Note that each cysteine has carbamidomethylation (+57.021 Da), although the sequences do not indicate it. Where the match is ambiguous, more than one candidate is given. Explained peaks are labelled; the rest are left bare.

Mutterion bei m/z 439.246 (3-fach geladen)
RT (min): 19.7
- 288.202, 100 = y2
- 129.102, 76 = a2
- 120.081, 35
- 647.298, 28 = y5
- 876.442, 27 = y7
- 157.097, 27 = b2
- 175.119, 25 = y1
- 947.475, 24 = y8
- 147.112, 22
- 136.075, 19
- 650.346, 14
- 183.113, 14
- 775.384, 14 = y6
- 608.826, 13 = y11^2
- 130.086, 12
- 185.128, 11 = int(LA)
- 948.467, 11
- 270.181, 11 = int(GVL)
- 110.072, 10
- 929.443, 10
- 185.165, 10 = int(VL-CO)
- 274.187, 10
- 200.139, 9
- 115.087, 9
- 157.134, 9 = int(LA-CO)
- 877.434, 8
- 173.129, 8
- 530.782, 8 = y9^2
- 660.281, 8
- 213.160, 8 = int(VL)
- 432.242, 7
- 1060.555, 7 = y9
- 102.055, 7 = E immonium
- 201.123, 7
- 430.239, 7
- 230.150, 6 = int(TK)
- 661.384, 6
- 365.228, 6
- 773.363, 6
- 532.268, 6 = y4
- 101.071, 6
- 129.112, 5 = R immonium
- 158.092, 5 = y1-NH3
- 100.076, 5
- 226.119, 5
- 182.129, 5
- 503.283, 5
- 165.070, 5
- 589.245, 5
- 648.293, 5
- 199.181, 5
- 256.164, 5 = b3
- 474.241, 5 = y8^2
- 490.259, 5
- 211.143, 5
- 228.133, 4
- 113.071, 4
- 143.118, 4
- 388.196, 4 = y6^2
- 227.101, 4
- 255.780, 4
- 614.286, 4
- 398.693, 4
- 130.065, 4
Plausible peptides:
- VGVLATKDEDIR 99%
Modified residues: none
Elemental formula: C56H98N16O20
Theoretical neutral mass: 1314.7143 Da
Intensity explained: 57%
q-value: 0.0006
Taxon: Pseudoramibacter alactolyticus
Residues the ladder does not order: E9-D10

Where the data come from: The study covers Anaerostipes caccae and Pseudoramibacter alactolyticus. enzyme=trypsin. Instrument = Q Exactive; fragmentation = HCD.